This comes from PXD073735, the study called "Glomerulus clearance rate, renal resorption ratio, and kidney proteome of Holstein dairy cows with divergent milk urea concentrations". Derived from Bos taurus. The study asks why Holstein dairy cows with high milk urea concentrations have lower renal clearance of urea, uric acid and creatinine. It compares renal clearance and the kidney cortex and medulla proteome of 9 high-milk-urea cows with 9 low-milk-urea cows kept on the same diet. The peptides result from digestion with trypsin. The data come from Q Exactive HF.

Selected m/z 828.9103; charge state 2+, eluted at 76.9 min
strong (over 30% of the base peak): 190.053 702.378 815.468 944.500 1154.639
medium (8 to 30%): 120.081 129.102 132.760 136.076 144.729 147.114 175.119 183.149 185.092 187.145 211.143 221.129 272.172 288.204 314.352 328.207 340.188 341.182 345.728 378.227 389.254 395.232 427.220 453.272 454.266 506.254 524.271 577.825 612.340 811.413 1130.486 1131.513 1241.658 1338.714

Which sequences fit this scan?
(ac)-M(ox)EPSPLELPTDTLR - very high, 99%

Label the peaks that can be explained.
[(175.119, "y1"), (183.149, "internal-PL-CO"), (185.092, "internal-PS"), (190.053, "b1"), (211.143, "internal-PL"), (288.204, "y2"), (340.188, "internal-PLE"), (389.254, "y3"), (395.232, "internal-PSPL"), (427.220, "internal-SPLE"), (453.272, "internal-PLEL"), (524.271, "internal-PSPLE"), (577.825, "y10++"), (612.340, "y11-H2O++"), (702.378, "y6"), (815.468, "y7"), (944.500, "y8"), (1154.639, "y10"), (1241.658, "y11"), (1338.714, "y12")]

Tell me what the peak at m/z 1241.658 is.
The peak at m/z 1241.658 is y11: the last 11 residues (SPLELPTDTLR), charge 1+.

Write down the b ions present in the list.
b1.

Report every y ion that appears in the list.
y1, y2, y3, y6, y7, y8, y10, y11 and y12.